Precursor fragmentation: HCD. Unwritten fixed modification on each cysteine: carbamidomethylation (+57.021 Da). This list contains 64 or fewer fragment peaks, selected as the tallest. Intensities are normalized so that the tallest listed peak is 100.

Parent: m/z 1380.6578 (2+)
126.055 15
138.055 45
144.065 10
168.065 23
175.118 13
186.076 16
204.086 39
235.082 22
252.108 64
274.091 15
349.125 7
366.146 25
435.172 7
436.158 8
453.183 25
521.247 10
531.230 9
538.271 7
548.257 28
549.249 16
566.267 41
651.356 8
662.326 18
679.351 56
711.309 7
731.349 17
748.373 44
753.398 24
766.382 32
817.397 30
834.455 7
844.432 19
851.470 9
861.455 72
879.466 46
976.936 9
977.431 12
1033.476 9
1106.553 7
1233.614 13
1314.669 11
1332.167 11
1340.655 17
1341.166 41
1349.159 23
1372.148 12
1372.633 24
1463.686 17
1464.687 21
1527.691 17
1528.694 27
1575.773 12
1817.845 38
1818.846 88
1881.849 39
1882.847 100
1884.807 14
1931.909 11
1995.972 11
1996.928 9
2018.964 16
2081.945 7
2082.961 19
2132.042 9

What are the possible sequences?
NHNSLLSLPQEPYSFSEPAQQAM(+15.99)R - very high

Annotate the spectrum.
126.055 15 n/a
138.055 45 n/a
144.065 10 n/a
168.065 23 n/a
175.118 13 y1
186.076 16 n/a
204.086 39 n/a
235.082 22 b2-NH3
252.108 64 b2
274.091 15 n/a
349.125 7 b3-NH3
366.146 25 b3
435.172 7 b4-H2O
436.158 8 b4-NH3
453.183 25 b4
521.247 10 y4
531.230 9 n/a
538.271 7 a5
548.257 28 b5-H2O
549.249 16 n/a
566.267 41 b5
651.356 8 a6
662.326 18 b6-NH3
679.351 56 b6
711.309 7 n/a
731.349 17 n/a
748.373 44 b7-H2O
753.398 24 y7-CH4SO
766.382 32 b7
817.397 30 y7
834.455 7 n/a
844.432 19 n/a
851.470 9 a8
861.455 72 b8-H2O
879.466 46 b8
976.936 9 n/a
977.431 12 n/a
1033.476 9 y9
1106.553 7 n/a
1233.614 13 b11
1314.669 11 n/a
1332.167 11 n/a
1340.655 17 n/a
1341.166 41 n/a
1349.159 23 n/a
1372.148 12 precursor-NH3^2+
1372.633 24 n/a
1463.686 17 y13-CH4SO
1464.687 21 y13-CH4SO iso1
1527.691 17 y13
1528.694 27 y13 iso1
1575.773 12 n/a
1817.845 38 y16-CH4SO
1818.846 88 n/a
1881.849 39 y16
1882.847 100 n/a
1884.807 14 n/a
1931.909 11 n/a
1995.972 11 n/a
1996.928 9 n/a
2018.964 16 n/a
2081.945 7 y18
2082.961 19 n/a
2132.042 9 n/a

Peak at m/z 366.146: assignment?
The ion b3 gives the peak at m/z 366.146; it corresponds to the first 3 residues (NHN), charge 1+.

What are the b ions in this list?
b2, b3, b4, b5, b6, b7, b8 and b11.